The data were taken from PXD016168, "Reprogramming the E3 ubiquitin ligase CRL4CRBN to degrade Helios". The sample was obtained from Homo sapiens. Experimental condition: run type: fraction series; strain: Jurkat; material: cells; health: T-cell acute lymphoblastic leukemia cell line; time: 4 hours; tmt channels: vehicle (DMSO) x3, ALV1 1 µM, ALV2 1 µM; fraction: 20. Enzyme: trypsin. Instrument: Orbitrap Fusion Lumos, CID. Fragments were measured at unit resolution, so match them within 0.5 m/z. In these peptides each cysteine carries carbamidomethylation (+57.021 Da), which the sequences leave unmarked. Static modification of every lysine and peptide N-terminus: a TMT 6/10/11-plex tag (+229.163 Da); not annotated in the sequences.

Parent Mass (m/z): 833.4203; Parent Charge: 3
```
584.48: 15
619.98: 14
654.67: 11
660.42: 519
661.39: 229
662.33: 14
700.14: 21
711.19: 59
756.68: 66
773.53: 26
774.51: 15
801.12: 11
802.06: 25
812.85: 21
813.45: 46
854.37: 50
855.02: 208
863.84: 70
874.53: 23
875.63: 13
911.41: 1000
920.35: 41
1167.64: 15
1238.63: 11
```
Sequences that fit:
#1 ESTEDYNVACILTLPPYQR (strong, 90%)
Molecular formula: C107[13C]4H173N26[15N]O36S
Matched intensity: 38%
Taxon: Homo sapiens
Fragment annotation:
660.42,y5
661.39,y5 isotope
700.14,b10++
756.68,b11++
773.53,y6
774.51,y6 isotope
812.85,b12++
874.53,y7
875.63,y7 isotope
1167.64,b8
1238.63,b9